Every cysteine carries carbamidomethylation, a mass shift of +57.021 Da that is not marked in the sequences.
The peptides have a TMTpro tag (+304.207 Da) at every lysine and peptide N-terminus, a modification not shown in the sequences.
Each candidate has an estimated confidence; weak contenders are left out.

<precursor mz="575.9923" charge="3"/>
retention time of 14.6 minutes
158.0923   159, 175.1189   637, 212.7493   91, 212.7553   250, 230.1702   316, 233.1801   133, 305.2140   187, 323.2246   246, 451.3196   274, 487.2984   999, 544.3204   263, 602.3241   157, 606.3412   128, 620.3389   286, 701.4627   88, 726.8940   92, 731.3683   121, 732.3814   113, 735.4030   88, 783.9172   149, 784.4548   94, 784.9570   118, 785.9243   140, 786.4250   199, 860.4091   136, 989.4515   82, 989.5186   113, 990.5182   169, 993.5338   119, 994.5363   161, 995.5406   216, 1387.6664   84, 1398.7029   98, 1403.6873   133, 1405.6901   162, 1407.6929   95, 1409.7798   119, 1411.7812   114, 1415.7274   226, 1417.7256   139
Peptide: KEEEDVNVR
Match probability: 0.99
Molecular formula: C61[13C]14H126N16[15N]4O25 | Protein's organism: Rattus norvegicus | Precursor neutral mass: 1724.955 Da | Order taken from the database: V6-N7
Peaks accounted for: 158.0923 is y1-17 | 175.1189 is y1 | 305.2140 is tag ion | 487.2984 is y4 | 602.3241 is y5 | 620.3389 is b5^2 | 726.8940 is b7^2 | 731.3683 is y6 | 860.4091 is y7 | 989.4515 is y8

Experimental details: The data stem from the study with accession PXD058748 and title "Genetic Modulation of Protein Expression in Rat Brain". Organism(s): Rattus norvegicus. Sample conditions: material: whole brain. Proteolysis: trypsin. The fragmentation method was HCD, and the measurements were made on Orbitrap Fusion.